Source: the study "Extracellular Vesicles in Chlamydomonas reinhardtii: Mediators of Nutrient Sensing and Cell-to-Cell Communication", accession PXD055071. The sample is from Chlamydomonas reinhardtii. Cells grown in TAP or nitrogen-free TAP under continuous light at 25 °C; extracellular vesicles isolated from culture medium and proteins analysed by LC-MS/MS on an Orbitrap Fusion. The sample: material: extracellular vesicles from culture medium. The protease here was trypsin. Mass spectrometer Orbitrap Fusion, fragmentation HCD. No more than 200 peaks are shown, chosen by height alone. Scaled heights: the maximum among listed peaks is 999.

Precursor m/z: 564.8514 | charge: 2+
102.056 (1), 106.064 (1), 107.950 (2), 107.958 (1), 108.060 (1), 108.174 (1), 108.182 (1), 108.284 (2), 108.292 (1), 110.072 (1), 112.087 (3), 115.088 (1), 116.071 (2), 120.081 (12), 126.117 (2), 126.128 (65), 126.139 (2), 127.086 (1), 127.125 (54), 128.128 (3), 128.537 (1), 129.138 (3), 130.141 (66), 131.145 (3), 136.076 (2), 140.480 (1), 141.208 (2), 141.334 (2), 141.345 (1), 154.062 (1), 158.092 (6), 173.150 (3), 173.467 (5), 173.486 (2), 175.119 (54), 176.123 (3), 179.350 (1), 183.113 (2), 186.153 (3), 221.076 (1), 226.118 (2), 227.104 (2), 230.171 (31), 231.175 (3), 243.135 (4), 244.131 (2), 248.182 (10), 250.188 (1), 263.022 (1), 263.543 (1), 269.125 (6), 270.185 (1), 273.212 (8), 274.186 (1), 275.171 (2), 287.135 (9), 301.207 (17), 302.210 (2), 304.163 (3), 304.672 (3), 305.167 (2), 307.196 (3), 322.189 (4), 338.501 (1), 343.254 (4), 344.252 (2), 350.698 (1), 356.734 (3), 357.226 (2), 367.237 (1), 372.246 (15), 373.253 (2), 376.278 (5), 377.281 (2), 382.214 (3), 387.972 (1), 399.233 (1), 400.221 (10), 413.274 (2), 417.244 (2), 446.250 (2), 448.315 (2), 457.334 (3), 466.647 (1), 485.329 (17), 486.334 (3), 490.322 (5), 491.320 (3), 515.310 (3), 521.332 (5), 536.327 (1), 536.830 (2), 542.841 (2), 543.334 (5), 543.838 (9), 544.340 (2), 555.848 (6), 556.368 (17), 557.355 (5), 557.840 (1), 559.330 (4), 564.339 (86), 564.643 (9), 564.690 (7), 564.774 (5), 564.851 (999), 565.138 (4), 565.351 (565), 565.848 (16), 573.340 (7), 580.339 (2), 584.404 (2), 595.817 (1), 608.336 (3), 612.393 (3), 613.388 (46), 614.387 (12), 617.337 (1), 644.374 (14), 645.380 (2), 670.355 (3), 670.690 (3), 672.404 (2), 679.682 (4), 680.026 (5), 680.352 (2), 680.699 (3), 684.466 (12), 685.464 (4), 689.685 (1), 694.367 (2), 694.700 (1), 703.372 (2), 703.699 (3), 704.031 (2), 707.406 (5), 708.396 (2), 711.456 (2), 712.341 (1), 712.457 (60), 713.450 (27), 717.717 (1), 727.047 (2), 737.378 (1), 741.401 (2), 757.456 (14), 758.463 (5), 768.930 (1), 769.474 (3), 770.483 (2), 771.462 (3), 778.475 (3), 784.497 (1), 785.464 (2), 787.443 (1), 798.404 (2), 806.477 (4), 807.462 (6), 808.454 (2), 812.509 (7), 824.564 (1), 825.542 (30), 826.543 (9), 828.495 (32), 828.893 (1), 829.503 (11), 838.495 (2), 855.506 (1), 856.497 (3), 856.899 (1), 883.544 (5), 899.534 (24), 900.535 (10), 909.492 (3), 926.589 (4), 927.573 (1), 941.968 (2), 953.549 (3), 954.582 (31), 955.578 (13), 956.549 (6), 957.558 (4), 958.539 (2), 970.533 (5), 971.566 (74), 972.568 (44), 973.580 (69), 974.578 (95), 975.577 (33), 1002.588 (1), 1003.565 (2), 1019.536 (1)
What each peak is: 175.12 y1, 304.16 y2, 417.24 y3, 573.34 y5, 644.37 y6, 757.46 y7, 828.50 y8, 301.21 b1, 372.25 b2, 485.33 b3, 556.37 b4, 613.39 b5, 712.46 b6, 825.54 b7, 954.58 b8, 158.09 y1-NH3, 287.14 y2-NH3, 399.23 y3-H2O, 400.22 y3-NH3, 273.21 a1, 344.25 a2, 457.33 a3, 684.47 a6, 926.59 a8, 555.85 precursor-H2O++, 564.85 precursor++, 243.14 internal LE, 102.06 imm(E), 112.09 imm(R-NH3), 230.17 intact tag, 126.12 reporter ion, 126.13 reporter ion, 127.13 reporter ion, 128.13 reporter ion, 129.14 reporter ion, 130.14 reporter ion, 131.15 reporter ion, 176.12 y1 iso1, 231.18 intact tag iso1, 302.21 b1 iso1, 373.25 b2 iso1, 486.33 b3 iso1, 565.35 precursor++ iso1, 565.85 precursor++ iso2, 614.39 b5 iso1, 645.38 y6 iso1, 685.46 a6 iso1, 758.46 y7 iso1, 826.54 b7 iso1, 829.50 y8 iso1, 955.58 b8 iso1
Peptide call: (tmt)-AALAGVLER
Match confidence: 0.99
Lower-ranked matches: nothing close
Mods: a TMT 6/10/11-plex tag on the N-terminus | Chemical formula: C47[13C]4H90N13[15N]O14 | Error: +1.5 ppm | Explained intensity: 74% | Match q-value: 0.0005 | Protein: Glycine--tRNA ligase (CHLRE_05g233800v5, A0A2K3DRT1) | Protein's organism: Chlamydomonas reinhardtii | Stretches of unproven order: none